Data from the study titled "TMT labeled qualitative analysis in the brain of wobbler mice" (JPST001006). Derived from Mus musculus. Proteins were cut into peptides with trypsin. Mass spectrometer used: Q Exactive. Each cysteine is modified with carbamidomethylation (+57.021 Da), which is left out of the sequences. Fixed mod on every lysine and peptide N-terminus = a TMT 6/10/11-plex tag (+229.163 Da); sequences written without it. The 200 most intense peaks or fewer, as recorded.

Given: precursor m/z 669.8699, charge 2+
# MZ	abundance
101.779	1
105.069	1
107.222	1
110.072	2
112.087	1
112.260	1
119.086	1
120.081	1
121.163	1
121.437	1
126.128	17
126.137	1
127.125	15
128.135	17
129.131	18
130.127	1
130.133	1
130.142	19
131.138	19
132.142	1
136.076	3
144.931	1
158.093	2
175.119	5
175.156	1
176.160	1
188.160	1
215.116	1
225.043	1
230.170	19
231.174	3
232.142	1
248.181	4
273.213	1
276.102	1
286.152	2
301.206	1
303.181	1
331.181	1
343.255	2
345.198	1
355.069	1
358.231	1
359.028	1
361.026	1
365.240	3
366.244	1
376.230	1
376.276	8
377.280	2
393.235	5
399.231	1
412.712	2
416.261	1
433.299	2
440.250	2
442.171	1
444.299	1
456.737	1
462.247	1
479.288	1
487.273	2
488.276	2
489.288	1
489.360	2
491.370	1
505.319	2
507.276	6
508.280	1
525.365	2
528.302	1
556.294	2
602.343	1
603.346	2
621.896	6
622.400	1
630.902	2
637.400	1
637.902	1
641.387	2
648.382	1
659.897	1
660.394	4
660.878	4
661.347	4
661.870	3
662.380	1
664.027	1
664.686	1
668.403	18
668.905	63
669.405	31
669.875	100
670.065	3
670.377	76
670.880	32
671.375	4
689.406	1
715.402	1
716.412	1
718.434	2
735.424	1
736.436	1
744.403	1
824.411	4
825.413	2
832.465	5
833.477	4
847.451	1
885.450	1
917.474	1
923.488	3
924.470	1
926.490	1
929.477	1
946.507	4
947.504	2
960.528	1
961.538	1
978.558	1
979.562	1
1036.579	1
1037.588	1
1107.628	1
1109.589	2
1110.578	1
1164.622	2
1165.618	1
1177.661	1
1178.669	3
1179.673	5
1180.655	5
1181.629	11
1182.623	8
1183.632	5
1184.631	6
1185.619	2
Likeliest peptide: YNPGYVLAGR
Match confidence: almost certain, 99%
Modifications: only the fixed ones | Theoretical neutral mass: 1337.7295 Da | Precursor mass error: -3.2 ppm | Matched intensity: 59% | Cleavages seen: 9 of 9 | Protein match: 5'-3' exoribonuclease 1 (Xrn1, P97789) | Protein positions: 911-920 | Protein's organism: Mus musculus
Interpreted peaks:
112.087 → imm(R-NH3)
126.128 → reporter
126.137 → reporter
127.125 → reporter
128.135 → reporter
129.131 → reporter
130.127 → reporter
130.133 → reporter
130.142 → reporter
131.138 → reporter
132.142 → reporter isotope
136.076 → imm(Y)
158.093 → y1-NH3
175.119 → y1
215.116 → y2-NH3
230.170 → intact tag
231.174 → intact tag isotope
232.142 → y2
286.152 → y3-NH3
303.181 → y3
331.181 → y6-NH3²⁺
365.240 → a1
366.244 → a1 isotope
393.235 → b1
399.231 → y4-NH3
416.261 → y4
479.288 → a2
507.276 → b2
508.280 → b2 isotope
660.878 → p-H2O²⁺
661.347 → b4
669.875 → p²⁺
670.377 → p²⁺ isotope
670.880 → p²⁺ 2nd isotope
735.424 → y7
824.411 → b5
825.413 → b5 isotope
832.465 → y8
923.488 → b6
929.477 → y9-NH3
946.507 → y9
947.504 → y9 isotope
1036.579 → b7
1037.588 → b7 isotope
1164.622 → b9
1165.618 → b9 isotope